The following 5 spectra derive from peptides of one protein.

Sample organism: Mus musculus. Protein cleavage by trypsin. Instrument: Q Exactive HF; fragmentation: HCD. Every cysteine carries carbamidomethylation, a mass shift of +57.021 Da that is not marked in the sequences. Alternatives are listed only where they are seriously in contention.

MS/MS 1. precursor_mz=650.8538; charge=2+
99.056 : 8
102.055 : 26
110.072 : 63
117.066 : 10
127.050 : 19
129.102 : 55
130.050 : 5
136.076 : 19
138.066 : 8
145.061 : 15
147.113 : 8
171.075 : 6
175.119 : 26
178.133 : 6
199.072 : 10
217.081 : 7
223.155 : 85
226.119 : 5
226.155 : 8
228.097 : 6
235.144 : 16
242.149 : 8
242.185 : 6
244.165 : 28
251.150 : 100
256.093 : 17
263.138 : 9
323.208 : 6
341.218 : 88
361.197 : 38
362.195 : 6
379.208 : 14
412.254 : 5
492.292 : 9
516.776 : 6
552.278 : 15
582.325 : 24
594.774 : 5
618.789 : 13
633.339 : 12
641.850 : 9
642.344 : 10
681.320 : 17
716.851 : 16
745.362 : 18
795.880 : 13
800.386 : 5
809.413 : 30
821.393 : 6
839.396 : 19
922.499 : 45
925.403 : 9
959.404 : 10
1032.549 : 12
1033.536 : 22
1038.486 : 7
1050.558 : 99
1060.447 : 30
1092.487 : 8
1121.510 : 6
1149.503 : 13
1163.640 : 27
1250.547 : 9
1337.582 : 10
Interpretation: HLQLKETFER
Match confidence: very high, 99%
Identified fragments:
y1: 175.119
y4: 552.278
y5: 681.320
y6: 809.413
y7: 922.499
y8: 1050.558
y9: 1163.640
y9^2: 582.325
b2: 251.150
b3: 379.208
b4: 492.292
y8-18: 1032.549
y8-17: 1033.536
y8-18^2: 516.776
b3-18: 361.197
a2: 223.155
p-18^2: 641.850
p-17^2: 642.344
internal-LQ: 242.149
internal-LK: 242.185
imm. E: 102.055
imm. H: 110.072

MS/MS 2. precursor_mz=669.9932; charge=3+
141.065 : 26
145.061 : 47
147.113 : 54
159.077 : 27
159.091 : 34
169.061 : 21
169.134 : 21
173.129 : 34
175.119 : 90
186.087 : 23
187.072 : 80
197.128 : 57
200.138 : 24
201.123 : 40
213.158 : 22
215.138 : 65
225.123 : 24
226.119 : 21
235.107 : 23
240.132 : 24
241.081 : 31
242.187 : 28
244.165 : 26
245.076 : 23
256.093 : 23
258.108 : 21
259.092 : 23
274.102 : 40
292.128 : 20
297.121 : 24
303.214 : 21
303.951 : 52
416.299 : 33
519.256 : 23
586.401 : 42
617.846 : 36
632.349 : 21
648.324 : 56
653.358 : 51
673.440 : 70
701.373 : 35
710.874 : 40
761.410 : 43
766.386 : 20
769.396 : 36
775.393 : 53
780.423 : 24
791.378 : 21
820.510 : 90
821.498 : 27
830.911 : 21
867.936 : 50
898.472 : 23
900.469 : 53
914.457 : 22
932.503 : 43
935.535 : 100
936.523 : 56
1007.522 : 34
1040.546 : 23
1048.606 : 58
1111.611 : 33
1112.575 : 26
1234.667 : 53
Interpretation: SGEGQEDAGELDFSGLLKR
Match confidence: very high, 99%
Identified fragments:
y1: 175.119
y2: 303.214
y3: 416.299
y5: 586.401
y6: 673.440
y7: 820.510
y8: 935.535
y9: 1048.606
y11: 1234.667
y11^2: 617.846
y12^2: 653.358
y13^2: 710.874
y14^2: 775.393
y16^2: 867.936
b2: 145.061
b3: 274.102
y3-17^2: 200.138
y14-18^2: 766.386
y15-17^2: 830.911
b3-18: 256.093
internal-AGE: 258.108
internal-FSG: 292.128

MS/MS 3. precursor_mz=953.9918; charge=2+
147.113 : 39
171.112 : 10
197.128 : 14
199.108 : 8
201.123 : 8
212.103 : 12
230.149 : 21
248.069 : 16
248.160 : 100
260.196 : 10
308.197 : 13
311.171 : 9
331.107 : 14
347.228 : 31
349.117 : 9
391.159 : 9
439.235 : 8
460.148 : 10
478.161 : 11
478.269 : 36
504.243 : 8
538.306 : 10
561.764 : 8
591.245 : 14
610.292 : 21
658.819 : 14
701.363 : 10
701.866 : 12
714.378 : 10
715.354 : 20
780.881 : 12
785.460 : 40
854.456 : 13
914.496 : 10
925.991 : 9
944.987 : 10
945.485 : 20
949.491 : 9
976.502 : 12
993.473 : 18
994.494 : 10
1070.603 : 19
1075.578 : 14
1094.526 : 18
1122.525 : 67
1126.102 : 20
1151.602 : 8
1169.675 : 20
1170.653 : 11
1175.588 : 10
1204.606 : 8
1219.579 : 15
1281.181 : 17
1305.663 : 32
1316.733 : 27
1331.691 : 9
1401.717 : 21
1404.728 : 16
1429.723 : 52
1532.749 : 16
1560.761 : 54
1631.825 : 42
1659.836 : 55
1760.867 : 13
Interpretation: CSTELFVREPPIMVTK
Match confidence: very high, 99%
Identified fragments:
y1: 147.113
y2: 248.160
y3: 347.228
y4: 478.269
y7: 785.460
y8: 914.496
y9: 1070.603
y10: 1169.675
y11: 1316.733
b2: 248.069
b3: 349.117
b4: 478.161
b5: 591.245
b8: 993.473
b9: 1122.525
b9^2: 561.764
b10: 1219.579
b10^2: 610.292
b11^2: 658.819
b12: 1429.723
b12^2: 715.354
b13: 1560.761
b13^2: 780.881
b14: 1659.836
b15: 1760.867
y2-18: 230.149
b3-18: 331.107
b4-18: 460.148
a9: 1094.526
a12: 1401.717
a13: 1532.749
a14: 1631.825
p-18^2: 944.987
p-17^2: 945.485
internal-VT: 201.123
internal-PPI: 308.197
internal-PPIM: 439.235
internal-PPIMV: 538.306

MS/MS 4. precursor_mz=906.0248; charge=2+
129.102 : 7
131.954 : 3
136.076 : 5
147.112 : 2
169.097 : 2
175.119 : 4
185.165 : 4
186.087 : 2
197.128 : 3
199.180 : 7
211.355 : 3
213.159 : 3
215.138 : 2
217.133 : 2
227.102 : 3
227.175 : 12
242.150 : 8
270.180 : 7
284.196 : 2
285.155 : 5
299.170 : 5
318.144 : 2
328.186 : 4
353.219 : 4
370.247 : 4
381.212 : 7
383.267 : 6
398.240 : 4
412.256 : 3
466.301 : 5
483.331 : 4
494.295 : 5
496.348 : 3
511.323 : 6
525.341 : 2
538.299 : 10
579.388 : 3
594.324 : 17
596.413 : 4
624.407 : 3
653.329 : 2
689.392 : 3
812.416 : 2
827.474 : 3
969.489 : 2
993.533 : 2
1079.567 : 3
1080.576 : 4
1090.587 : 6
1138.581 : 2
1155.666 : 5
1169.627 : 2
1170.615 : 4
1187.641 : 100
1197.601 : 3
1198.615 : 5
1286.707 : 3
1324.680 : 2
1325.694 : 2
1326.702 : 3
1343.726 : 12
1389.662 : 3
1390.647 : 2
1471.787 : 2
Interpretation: LLLQGVPPNIIDSYLR
Match confidence: very high, 99%
Identified fragments:
y1: 175.119
y4: 538.299
y5: 653.329
y8: 993.533
y9: 1090.587
y10: 1187.641
y10^2: 594.324
y11: 1286.707
y12: 1343.726
y13: 1471.787
b2: 227.175
b5: 525.341
b6: 624.407
y10-18: 1169.627
y10-17: 1170.615
y12-17: 1326.702
a2: 199.180
a6: 596.413
internal-QG: 186.087
internal-VP: 197.128
internal-LQ: 242.150
internal-QGV: 285.155
internal-LQG: 299.170
internal-LQGV: 398.240
internal-LLQG: 412.256
imm. Y: 136.076

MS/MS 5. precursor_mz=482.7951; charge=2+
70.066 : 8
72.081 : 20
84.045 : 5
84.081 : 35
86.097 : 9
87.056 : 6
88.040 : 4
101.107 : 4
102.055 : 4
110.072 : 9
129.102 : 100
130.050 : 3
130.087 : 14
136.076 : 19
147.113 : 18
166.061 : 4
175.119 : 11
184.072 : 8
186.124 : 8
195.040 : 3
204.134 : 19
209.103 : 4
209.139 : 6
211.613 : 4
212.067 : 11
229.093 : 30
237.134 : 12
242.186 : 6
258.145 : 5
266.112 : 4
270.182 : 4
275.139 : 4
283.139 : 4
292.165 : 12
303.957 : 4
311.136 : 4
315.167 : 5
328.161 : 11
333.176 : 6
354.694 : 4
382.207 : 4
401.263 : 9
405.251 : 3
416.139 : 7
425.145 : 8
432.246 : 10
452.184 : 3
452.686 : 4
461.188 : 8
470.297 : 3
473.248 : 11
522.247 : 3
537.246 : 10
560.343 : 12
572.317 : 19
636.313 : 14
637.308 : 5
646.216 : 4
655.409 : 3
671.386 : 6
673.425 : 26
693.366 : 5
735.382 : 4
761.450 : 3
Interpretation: YKIKVEGK
Match confidence: very high, 99%
Identified fragments:
y1: 147.113
y2: 204.134
y3: 333.176
y4: 432.246
y5: 560.343
y6: 673.425
y7^2: 401.263
b2: 292.165
b3: 405.251
b6: 761.450
y1-18: 129.102
y1-17: 130.087
y2-18: 186.124
y3-18: 315.167
y6-18: 655.409
b2-17: 275.139
internal-IKVE: 470.297
imm. V: 72.081
imm. E-18: 84.045
imm. K-17: 84.081
imm. L/I: 86.097
imm. K: 101.107
imm. E: 102.055
imm. Y: 136.076

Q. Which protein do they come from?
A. Myosin-binding protein C, slow-type (Mybpc1, A0A571BEN1).

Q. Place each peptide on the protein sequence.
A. HLQLKETFER (96-105), SGEGQEDAGELDFSGLLKR (165-183), CSTELFVREPPIMVTK (318-333), YKIKVEGK (376-383), LLLQGVPPNIIDSYLR (1114-1129).

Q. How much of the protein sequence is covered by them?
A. Together they cover 69 out of 1139 residues (6%).